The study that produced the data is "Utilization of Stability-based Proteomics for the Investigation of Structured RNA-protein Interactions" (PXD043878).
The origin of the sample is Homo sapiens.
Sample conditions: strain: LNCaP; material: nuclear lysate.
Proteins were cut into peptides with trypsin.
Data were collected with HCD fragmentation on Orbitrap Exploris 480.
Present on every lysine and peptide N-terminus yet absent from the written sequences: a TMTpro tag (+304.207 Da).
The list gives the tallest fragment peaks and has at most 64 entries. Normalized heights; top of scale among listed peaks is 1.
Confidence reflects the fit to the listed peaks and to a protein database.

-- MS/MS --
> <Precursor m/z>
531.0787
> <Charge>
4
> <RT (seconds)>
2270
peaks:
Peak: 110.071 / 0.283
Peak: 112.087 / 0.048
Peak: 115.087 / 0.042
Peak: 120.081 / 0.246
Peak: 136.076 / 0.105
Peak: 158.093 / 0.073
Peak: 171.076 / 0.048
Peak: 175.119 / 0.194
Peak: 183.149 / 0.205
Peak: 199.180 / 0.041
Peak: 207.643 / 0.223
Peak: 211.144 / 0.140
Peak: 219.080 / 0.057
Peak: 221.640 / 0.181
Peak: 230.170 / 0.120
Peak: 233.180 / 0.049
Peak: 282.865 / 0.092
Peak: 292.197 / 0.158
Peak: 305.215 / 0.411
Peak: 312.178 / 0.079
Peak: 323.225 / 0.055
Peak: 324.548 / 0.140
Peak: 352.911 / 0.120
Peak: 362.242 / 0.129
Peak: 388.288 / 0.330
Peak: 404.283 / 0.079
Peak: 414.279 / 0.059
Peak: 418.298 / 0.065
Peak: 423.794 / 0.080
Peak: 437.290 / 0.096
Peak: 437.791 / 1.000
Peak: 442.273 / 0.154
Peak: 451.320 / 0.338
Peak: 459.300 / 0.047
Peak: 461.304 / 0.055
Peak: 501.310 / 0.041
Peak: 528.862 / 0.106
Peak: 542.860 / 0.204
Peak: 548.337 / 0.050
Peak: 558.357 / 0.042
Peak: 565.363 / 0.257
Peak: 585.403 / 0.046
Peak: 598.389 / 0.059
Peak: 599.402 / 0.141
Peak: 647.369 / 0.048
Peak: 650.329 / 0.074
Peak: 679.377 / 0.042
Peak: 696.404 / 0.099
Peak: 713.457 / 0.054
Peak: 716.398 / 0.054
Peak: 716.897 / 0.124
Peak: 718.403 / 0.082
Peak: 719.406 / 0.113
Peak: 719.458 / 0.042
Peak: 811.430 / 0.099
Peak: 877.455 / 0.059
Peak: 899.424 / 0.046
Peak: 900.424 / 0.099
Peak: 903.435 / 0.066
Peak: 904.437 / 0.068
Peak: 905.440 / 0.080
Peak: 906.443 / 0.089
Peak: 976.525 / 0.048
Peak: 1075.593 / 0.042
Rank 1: HKPLLIDMNK (99%)
Mods: only the fixed ones | Monoisotopic mass: 2120.2962 Da | Error: -4.9 ppm | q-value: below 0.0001 | Species: Homo sapiens | Neutral mass: 2120.286 Da
Peak assignments:
m/z 110.07: Imm-H
m/z 183.15: int(PL-CO)
m/z 211.14: int(PL)
m/z 221.64: b1++
m/z 292.20: b2+++
m/z 305.22: tag ion
m/z 324.55: b3+++
m/z 362.24: b4+++
m/z 414.28: a1
m/z 437.79: b2++
m/z 442.27: b1
m/z 451.32: y1
m/z 542.86: b4++
m/z 548.34: y2-NH3
m/z 565.36: y2
m/z 599.40: b5++
m/z 679.38: y3-NH3
m/z 696.40: y3
m/z 713.46: b7++
m/z 811.43: y4